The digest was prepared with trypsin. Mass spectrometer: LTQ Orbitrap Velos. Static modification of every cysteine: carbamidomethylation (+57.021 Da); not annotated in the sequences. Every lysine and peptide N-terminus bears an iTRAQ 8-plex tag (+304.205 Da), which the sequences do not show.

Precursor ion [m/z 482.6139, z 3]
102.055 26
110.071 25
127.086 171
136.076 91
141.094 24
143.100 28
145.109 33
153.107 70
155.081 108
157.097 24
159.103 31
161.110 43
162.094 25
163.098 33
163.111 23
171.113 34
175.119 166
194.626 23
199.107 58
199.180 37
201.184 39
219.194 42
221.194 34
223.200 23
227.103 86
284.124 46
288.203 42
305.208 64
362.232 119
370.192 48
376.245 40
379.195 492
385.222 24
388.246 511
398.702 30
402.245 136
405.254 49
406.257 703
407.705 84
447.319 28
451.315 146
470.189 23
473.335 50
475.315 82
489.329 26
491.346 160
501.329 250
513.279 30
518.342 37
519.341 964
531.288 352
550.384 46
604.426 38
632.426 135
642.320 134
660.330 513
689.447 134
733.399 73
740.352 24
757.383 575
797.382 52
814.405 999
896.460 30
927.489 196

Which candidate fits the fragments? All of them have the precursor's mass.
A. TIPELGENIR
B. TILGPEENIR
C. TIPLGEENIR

TILGPEENIR, candidate B. b and y ion matches: 7 for A, 14 for B and 8 for C.

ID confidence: 99%
Identified fragments:
* 814.405 = y7
* 519.341 = b2
* 406.257 = b1
* 757.383 = y6
* 660.330 = y5
* 379.195 = y6++
* 531.288 = y4
* 501.329 = b2-H2O
* 927.489 = y8
* 127.086 = int. GP-CO
* 175.119 = y1
* 491.346 = a2
* 402.245 = y3
* 632.426 = b3
* 689.447 = b4
* 642.320 = y5-H2O
* 155.081 = int. GP
* 227.103 = int. PE
* 407.705 = y7++
* 199.107 = int. PE-CO
* 797.382 = y7-NH3
* 370.192 = y6-H2O++
* 284.124 = int. GPE
* 288.203 = y2
* 171.113 = int. LG
* 513.279 = y4-H2O
* 398.702 = y7-H2O++
* 102.055 = Imm-E
* 740.352 = y6-NH3
* 385.222 = y3-NH3
* 470.189 = int. PEEN